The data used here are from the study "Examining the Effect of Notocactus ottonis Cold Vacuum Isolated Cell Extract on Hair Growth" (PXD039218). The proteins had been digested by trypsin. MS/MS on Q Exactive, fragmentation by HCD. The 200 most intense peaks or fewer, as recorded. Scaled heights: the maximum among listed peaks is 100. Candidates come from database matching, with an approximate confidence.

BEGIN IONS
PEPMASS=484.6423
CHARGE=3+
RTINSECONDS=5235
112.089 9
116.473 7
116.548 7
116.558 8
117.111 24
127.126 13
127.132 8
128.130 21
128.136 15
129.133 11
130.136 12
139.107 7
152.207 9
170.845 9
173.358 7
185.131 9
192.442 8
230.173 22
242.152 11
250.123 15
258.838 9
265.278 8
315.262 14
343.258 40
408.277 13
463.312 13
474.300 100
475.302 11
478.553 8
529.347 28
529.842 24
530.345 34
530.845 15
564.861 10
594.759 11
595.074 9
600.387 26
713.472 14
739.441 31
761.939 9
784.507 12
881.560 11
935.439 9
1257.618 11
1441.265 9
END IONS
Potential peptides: {"[TMT6plex]-IMPPALALQLR": "secure"}
Formula: C64[13C]4H119N16[15N]O15S | Precursor mass error: +10.6 ppm | Bonds covered: 7 of 10 | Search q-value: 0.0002 | From protein: Sushi-repeat-containing protein SRPX (Srpx, Q9R0M3) | Observed mass: 1450.905 Da | Residues the ladder does not order: L8-R11
Annotation: y4 529.347, y5 600.387, y6 713.472, y7 784.507, y8 881.560, b1 343.258, b2 474.300, b5 739.441, a1 315.262, int(AL) 185.131, int(LQ) 242.152, imm R-17 112.089, cleaved tag 230.173, reporter 127.126, reporter 127.132, reporter 128.130, reporter 128.136, reporter 129.133, reporter 130.136, b2+i 475.302